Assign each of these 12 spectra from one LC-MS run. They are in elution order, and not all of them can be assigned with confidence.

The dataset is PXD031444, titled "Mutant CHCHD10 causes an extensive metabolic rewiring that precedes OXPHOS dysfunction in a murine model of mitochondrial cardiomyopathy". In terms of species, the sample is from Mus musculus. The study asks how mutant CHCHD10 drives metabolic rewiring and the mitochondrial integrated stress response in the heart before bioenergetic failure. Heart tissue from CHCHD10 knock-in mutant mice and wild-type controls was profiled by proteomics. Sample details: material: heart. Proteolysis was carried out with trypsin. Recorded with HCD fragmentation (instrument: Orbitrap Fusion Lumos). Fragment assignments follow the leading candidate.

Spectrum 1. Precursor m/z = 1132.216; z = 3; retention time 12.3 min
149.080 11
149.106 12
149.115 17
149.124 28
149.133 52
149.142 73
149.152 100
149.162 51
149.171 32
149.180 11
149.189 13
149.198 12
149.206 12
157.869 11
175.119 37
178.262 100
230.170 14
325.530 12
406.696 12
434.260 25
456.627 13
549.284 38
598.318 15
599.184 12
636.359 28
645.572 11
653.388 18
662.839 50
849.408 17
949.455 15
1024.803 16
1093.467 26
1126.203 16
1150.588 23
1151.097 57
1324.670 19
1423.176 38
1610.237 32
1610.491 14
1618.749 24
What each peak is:
* 175.119 = y1 +R
* 653.388 = y5
* 598.318 = y10++
* 1324.670 = y11 +E
* 662.839 = y11++
* 1150.588 = y17++
* 434.260 = b1 +(+304.21)-E
* 549.284 = b2 +D
* 1093.467 = b7
* 636.359 = y5-NH3
* 1151.097 = y17++ 13C
Interpretation: (+304.21)-EDGNEEDK(+304.21)ENQGDETQGQQPPQRR as its M+2 isotope
Certainty: strong
Other possibilities: nothing close
Precursor neutral mass: 3393.626 Da (M+2 peak)
Residues the ladder does not order: G3-D7, K8-D13, T15-Q19, P20-R23

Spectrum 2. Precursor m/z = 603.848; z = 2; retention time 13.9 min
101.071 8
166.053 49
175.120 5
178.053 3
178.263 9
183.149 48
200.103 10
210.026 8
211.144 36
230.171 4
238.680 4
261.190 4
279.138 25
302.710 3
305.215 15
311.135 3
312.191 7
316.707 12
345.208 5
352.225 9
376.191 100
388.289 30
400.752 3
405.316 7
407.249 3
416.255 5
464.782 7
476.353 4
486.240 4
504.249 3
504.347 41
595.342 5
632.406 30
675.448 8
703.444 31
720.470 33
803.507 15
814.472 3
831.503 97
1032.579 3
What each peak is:
* 166.053 = y1 +M(+15.99)
* 279.138 = y2 +I
* 376.191 = y3 +P
* 504.249 = y4 +Q
* 504.347 = b2 +K(+304.21)A
* 632.406 = b3 +Q
* 703.444 = b4 +A
* 352.225 = b4++
* 831.503 = b5 +Q
* 416.255 = b5++
* 464.782 = b6++ +P
* 312.191 = y3-CH4SO
* 486.240 = y4-H2O
* 814.472 = b5-NH3
* 407.249 = b5-H2O++
* 405.316 = a1
* 476.353 = a2
* 675.448 = a4
* 803.507 = a5
* 183.149 = internal PI-CO
* 200.103 = internal AQ
* 211.144 = internal PI
* 101.071 = Q immonium
* 305.215 = whole tag
Interpretation: K(+304.21)AQAQPIM(+15.99)
Certainty: strong
Other possibilities: nothing close
Precursor neutral mass: 1205.681 Da
Residues the ladder does not order: K1-A2

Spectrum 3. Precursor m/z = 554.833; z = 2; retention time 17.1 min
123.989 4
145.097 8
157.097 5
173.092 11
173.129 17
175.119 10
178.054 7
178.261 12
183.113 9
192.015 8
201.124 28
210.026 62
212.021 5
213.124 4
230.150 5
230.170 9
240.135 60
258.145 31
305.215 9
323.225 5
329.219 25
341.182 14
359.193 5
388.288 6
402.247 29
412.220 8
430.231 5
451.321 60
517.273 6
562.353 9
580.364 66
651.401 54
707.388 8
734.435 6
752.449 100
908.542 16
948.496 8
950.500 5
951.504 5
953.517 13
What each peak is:
* 451.321 = y1 +K(+304.21)
* 580.364 = y2 +E
* 651.401 = y3 +A
* 752.449 = y4 +T
* 908.542 = y6 +GV
* 201.124 = b2 +VT
* 258.145 = b3 +G
* 562.353 = y2-H2O
* 734.435 = y4-H2O
* 183.113 = b2-H2O
* 240.135 = b3-H2O
* 173.129 = a2
* 230.150 = a3
* 145.097 = internal TA-CO
* 157.097 = internal GV
* 173.092 = internal TA
* 359.193 = internal TGVT
* 305.215 = whole tag
Interpretation: VTGVTAEK(+304.21)
Certainty: very strong
Other possibilities: nothing close
Precursor neutral mass: 1107.651 Da
Residues the ladder does not order: V1-T2

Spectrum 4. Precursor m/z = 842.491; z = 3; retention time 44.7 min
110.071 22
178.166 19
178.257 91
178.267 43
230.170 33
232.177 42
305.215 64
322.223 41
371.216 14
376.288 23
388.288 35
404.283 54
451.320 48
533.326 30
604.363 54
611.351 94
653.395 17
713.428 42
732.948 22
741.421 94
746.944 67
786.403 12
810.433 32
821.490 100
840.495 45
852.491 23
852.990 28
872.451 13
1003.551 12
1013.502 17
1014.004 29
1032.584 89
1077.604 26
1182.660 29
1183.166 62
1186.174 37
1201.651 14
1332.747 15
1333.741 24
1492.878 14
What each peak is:
* 451.320 = y1 +K(+304.21)
* 611.351 = y2 +C(+57.02)
* 821.490 = y4 +PI
* 1032.584 = y6 +PN
* 732.948 = y7++ +K(+304.21)
* 404.283 = b1 +(+304.21)-V
* 533.326 = b2 +E
* 604.363 = b3 +A
* 741.421 = b4 +H
* 371.216 = b4++
* 840.495 = b5 +V
* 1003.551 = b6 +Y
* 1492.878 = b8 +GK(+304.21)
* 746.944 = b8++
* 852.491 = b10++ +PN
* 376.288 = a1
* 713.428 = a4
* 653.395 = internal YGK(+304.21)
* 110.071 = H immonium
* 305.215 = whole tag
* 852.990 = b10++ 13C
Interpretation: (+304.21)-VEAHVYGK(+304.21)PNPIC(+57.02)K(+304.21) as its M+1 isotope
Certainty: very strong
Other possibilities: nothing close
Precursor neutral mass: 2524.451 Da (M+1 peak)
Residues the ladder does not order: P9-N10, P11-I12

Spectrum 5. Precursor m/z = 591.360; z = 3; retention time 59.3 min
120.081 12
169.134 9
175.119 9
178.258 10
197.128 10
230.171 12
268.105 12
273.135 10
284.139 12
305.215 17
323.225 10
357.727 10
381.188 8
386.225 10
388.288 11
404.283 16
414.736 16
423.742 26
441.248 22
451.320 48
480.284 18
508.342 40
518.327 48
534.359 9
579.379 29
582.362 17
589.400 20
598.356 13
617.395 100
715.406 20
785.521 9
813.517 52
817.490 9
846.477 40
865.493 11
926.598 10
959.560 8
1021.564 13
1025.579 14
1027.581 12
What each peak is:
* 451.320 = y1 +K(+304.21)
* 508.342 = y2 +G
* 579.379 = y3 +A
* 846.477 = y6 +GGH(+15.99)
* 423.742 = y6++
* 959.560 = y7 +I
* 480.284 = y7++
* 404.283 = b1 +(+304.21)-V
* 518.327 = b2 +N
* 617.395 = b3 +V
* 813.517 = b5 +PV
* 926.598 = b6 +I
* 715.406 = y4-NH3
* 589.400 = a3
* 785.521 = a5
* 169.134 = internal VP-CO
* 197.128 = internal VP
* 268.105 = internal GGH(+15.99)
* 381.188 = internal IGGH(+15.99)
* 305.215 = whole tag
Interpretation: (+304.21)-VNVPVIGGH(+15.99)AGK(+304.21)
Certainty: moderate
Other possibilities: nothing close
Precursor neutral mass: 1771.058 Da

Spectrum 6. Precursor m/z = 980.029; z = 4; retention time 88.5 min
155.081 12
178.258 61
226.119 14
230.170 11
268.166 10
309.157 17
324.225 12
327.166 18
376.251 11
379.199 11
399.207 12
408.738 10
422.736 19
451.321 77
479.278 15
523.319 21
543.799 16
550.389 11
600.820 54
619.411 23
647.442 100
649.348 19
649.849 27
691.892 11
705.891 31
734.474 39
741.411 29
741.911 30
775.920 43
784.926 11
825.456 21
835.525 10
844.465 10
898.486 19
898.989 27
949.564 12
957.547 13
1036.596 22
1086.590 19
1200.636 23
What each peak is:
* 451.321 = y1 +K(+304.21)
* 550.389 = y2 +V
* 647.442 = y3 +P
* 324.225 = y3++
* 734.474 = y4 +S
* 835.525 = y5 +T
* 949.564 = y6 +N
* 1036.596 = y7 +S
* 376.251 = b1 +(+304.21)-A
* 523.319 = b2 +F
* 844.465 = b5 +PSH
* 422.736 = b5++
* 957.547 = b6 +L
* 479.278 = b6++
* 1086.590 = b7 +E
* 543.799 = b7++
* 1200.636 = b8 +N
* 600.820 = b8++
* 649.348 = b9++ +P
* 705.891 = b10++ +L
* 741.411 = b11++ +A
* 784.926 = b12++ +S
* 898.486 = b14++ +VQ
* 775.920 = b12-H2O++
* 825.456 = b13-H2O++
* 155.081 = internal PG
* 226.119 = internal QP
* 268.166 = internal PGL
* 309.157 = internal PQT-H2O
* 327.166 = internal PQT
* 399.207 = internal PGLM
* 649.849 = b9++ 13C
* 741.911 = b11++ 13C
* 898.989 = b14++ 13C
Interpretation: (+304.21)-AFPSHLENPLASVQPGLMSC(+57.02)PQTLSNTSPVK(+304.21) as its M+1 isotope
Certainty: strong
Other possibilities: nothing close
Precursor neutral mass: 3916.087 Da (M+1 peak)
Residues the ladder does not order: P3-H5, V13-Q14, P15-L24

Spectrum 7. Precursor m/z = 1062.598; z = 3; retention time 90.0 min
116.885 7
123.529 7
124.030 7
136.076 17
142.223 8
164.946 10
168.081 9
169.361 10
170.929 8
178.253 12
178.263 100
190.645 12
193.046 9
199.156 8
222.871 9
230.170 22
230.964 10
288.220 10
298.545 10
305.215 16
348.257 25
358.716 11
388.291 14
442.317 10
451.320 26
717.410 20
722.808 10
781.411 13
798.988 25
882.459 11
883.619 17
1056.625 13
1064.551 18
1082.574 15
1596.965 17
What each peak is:
* 451.320 = y1 +K(+304.21)
* 883.619 = y2 +K(+304.21)
* 442.317 = y2++
* 1596.965 = y9
* 798.988 = y9++
* 781.411 = b4
* 882.459 = b5 +T
* 1082.574 = b7 +LS
* 717.410 = b4-CH4SO
* 136.076 = Y immonium
* 305.215 = whole tag
Interpretation: (+304.21)-M(+15.99)TLDTLSIYETPSMGLLDK(+304.21)K(+304.21) as its M+1 isotope
Certainty: strong
Other possibilities: nothing close
Precursor neutral mass: 3184.772 Da (M+1 peak)
Residues the ladder does not order: M1-D4, L6-S7, I8-T11, P12-D18

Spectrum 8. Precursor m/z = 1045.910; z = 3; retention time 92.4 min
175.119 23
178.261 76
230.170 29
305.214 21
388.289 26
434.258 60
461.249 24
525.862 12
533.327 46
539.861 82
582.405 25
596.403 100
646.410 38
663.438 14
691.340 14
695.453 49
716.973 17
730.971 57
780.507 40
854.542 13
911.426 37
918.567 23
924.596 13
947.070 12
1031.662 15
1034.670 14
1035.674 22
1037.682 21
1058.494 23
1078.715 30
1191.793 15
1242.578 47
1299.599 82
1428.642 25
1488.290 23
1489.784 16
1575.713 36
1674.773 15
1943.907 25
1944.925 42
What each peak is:
* 175.119 = y1 +R
* 461.249 = y4 +QSA
* 691.340 = y6 +TE
* 911.426 = y8 +GY
* 1058.494 = y9 +F
* 1242.578 = y11 +PS
* 1299.599 = y12 +G
* 1428.642 = y13 +E
* 1575.713 = y14 +F
* 1674.773 = y15 +V
* 1943.907 = y18 +PTA
* 434.258 = b1 +(+304.21)-E
* 533.327 = b2 +V
* 646.410 = b3 +L
* 1078.715 = b4 +K(+304.21)
* 539.861 = b4++
* 1191.793 = b5 +L
* 596.403 = b5++
* 695.453 = b7++ +PT
* 730.971 = b8++ +A
* 780.507 = b9++ +V
* 918.567 = b11++ +FE
* 947.070 = b12++ +G
* 305.214 = whole tag
* 1944.925 = y18 13C
Interpretation: (+304.21)-EVLK(+304.21)LPTAVFEGPSFGYTEQSAR as its M+1 isotope
Certainty: very strong
Other possibilities: nothing close
Precursor neutral mass: 3134.708 Da (M+1 peak)
Residues the ladder does not order: P6-T7, P13-S14, G16-Y17, T18-E19, Q20-A22

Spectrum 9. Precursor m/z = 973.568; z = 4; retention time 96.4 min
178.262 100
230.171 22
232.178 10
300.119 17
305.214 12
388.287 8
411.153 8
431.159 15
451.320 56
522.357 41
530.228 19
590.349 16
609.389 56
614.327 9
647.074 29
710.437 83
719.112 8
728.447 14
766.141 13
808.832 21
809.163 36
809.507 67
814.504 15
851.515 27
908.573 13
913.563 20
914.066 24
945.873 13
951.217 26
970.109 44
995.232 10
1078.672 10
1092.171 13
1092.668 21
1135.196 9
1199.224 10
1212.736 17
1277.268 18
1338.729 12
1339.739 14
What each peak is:
* 451.320 = y1 +K(+304.21)
* 522.357 = y2 +A
* 609.389 = y3 +S
* 710.437 = y4 +T
* 809.507 = y5 +V
* 908.573 = y6 +V
* 1338.729 = y10
* 590.349 = b3 +(+304.21)-GLD
* 913.563 = b8++
* 970.109 = b9++ +L
* 647.074 = b9+++
* 1092.171 = b11++ +PF
* 728.447 = b11+++
* 766.141 = b12+++ +L
* 1212.736 = b13++ +Q
* 808.832 = b13+++
* 851.515 = b14+++ +Q
* 951.217 = b17+++ +PSD
* 300.119 = internal PSD
* 431.159 = internal PSDM
* 530.228 = internal PSDMV
* 614.327 = internal PFLQQ
* 305.214 = whole tag
* 809.163 = b13+++ 13C
* 914.066 = b8++ 13C
* 1092.668 = b11++ 13C
* 1339.739 = y10 13C
Interpretation: (+304.21)-GLDK(+304.21)LEEK(+304.21)LPFLQQPSDMVVTSAK(+304.21) as its M+1 isotope
Certainty: moderate
Other possibilities: (+304.21)-GLDK(+304.21)LEEK(+304.21)LPFLQQ(+0.98)PSDMVVTSAK(+304.21), very weak
Precursor neutral mass: 3890.243 Da (M+1 peak)

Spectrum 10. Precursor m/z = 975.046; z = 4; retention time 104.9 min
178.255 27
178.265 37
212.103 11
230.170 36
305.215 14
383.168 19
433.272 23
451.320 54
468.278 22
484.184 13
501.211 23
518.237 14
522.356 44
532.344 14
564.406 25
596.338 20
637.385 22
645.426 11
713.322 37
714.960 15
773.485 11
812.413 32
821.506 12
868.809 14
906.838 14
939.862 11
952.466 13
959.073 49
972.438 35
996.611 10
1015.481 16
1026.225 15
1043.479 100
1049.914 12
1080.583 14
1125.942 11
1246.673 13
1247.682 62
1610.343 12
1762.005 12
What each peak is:
* 451.320 = y1 +K(+304.21)
* 522.356 = y2 +A
* 637.385 = y3 +D
* 821.506 = y5 +AL
* 1080.583 = y8 +GSD
* 433.272 = b1 +(+304.21)-Q
* 532.344 = b2 +V
* 645.426 = b3 +L
* 773.485 = b4 +Q
* 868.809 = b17+++
* 305.215 = whole tag
Interpretation: (+304.21)-QVLQAGC(+57.02)SRPWQEVLK(+304.21)DLVGSDALDAK(+304.21) as its M+1 isotope
Certainty: strong
Other possibilities: nothing close
Precursor neutral mass: 3896.155 Da (M+1 peak)
Residues the ladder does not order: A5-D17, L18-V19, G20-D22, A23-L24

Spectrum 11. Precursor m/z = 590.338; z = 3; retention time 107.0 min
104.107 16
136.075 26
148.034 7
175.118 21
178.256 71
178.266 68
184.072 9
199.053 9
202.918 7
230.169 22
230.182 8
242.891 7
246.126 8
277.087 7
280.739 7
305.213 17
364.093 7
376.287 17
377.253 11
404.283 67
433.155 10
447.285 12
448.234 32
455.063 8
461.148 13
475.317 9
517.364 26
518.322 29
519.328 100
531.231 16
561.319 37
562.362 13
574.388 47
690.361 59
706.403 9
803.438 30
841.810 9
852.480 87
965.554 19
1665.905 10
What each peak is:
* 175.118 = y1 +R
* 448.234 = y3 +C(+57.02)L
* 561.319 = y4 +L
* 690.361 = y5 +E
* 803.438 = y6 +L
* 404.283 = b1 +(+304.21)-V
* 517.364 = b2 +L
* 574.388 = b3 +G
* 852.480 = b5 +YD
* 965.554 = b6 +L
* 376.287 = a1
* 136.075 = Y immonium
* 305.213 = whole tag
Interpretation: (+304.21)-VLGYDLLELC(+57.02)LR as its M+1 isotope
Certainty: very strong
Other possibilities: nothing close
Precursor neutral mass: 1767.992 Da (M+1 peak)
Residues the ladder does not order: Y4-D5, C10-L11

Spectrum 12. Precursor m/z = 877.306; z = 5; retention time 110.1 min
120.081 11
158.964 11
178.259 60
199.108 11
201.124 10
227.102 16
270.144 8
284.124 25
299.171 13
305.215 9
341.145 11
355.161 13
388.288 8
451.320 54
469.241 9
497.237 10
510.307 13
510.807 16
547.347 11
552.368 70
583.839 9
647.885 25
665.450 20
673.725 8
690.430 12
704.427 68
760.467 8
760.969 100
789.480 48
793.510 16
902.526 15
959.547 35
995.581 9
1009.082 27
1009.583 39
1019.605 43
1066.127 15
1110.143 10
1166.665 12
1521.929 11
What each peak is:
* 451.320 = y1 +K(+304.21)
* 552.368 = y2 +T
* 665.450 = y3 +L
* 793.510 = y5 +GA
* 1019.605 = y7 +PE
* 510.307 = y7++
* 1166.665 = y8 +F
* 583.839 = y8++
* 547.347 = b4++
* 647.885 = b6++ +SN
* 704.427 = b7++ +L
* 760.969 = b8++ +I
* 789.480 = b9++ +G
* 902.526 = b11++ +PE
* 959.547 = b13++ +GG
* 1009.082 = b14++ +V
* 199.108 = internal PE-CO
* 201.124 = internal LS
* 227.102 = internal PE
* 284.124 = internal GPE
* 299.171 = internal VQA
* 341.145 = internal GPEG
* 355.161 = internal PEGA
* 120.081 = F immonium
* 305.215 = whole tag
* 510.807 = y7++ 13C
* 1009.583 = b14++ 13C
Interpretation: (+304.21)-IK(+304.21)QDSNLIGPEGGVLSSTVVSQVQAVFPEGALTK(+304.21) as its M+1 isotope
Certainty: strong
Other possibilities: nothing close
Precursor neutral mass: 4381.494 Da (M+1 peak)
Residues the ladder does not order: I1-D4, S5-N6, P10-E11, L15-V26, P28-E29, G30-A31